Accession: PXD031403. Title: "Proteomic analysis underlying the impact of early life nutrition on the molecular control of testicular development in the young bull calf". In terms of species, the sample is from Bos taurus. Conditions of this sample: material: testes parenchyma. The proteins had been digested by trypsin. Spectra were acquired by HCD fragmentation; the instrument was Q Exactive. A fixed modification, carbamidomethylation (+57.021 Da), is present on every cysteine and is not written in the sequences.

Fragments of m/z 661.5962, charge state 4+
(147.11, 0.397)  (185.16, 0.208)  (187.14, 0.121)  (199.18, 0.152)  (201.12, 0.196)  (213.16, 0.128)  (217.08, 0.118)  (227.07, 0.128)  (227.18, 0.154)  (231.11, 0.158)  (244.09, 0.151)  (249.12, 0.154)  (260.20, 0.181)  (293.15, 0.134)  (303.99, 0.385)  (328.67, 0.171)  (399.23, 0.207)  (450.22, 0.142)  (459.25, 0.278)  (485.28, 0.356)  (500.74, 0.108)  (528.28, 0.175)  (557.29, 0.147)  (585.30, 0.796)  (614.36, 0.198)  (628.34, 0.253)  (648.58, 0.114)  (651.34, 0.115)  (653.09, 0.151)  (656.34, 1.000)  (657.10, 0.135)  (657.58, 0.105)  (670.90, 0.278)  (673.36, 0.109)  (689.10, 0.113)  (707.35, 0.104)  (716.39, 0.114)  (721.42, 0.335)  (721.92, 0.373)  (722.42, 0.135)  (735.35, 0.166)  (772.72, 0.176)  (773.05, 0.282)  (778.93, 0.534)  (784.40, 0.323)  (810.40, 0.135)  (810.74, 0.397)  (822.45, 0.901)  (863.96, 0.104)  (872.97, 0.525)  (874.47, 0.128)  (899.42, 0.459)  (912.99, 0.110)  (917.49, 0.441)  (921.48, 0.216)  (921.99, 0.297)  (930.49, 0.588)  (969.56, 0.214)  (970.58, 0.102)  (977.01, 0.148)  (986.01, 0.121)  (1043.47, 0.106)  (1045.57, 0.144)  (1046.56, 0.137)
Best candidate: RLEEGAQDTSDTLEQLRQELAIK (confidence 99%)
Molecular formula: C110H187N33O42; Calculated monoisotopic mass: 2642.3511 Da; Intensity explained: 59%; Cleavages seen: 13 of 22; Source protein: Golgin A3 (GOLGA3, A0AAA9SFD3); Protein positions: 787-809; Precursor neutral mass: 2642.356 Da; Stretches of unproven order: R1-E3, E14-A21
Marked peaks:
147.11 y1
217.08 internal DT
244.09 internal QD
260.20 y2
293.15 b5 2+
328.67 b6 2+
399.23 b3
450.22 b8 2+
500.74 b9 2+
528.28 b4
585.30 b5
614.36 y10 2+
628.34 a6
656.34 b6
657.10 p-H2O 4+
670.90 y11 2+
721.42 y12 2+
721.92 y12 2+ isotope
778.93 y13 2+
784.40 b7
822.45 y14 2+
863.96 y15-H2O 2+
872.97 y15 2+
899.42 b8
921.48 y16-H2O 2+
921.99 y16-NH3 2+
930.49 y16 2+
986.01 y17-NH3 2+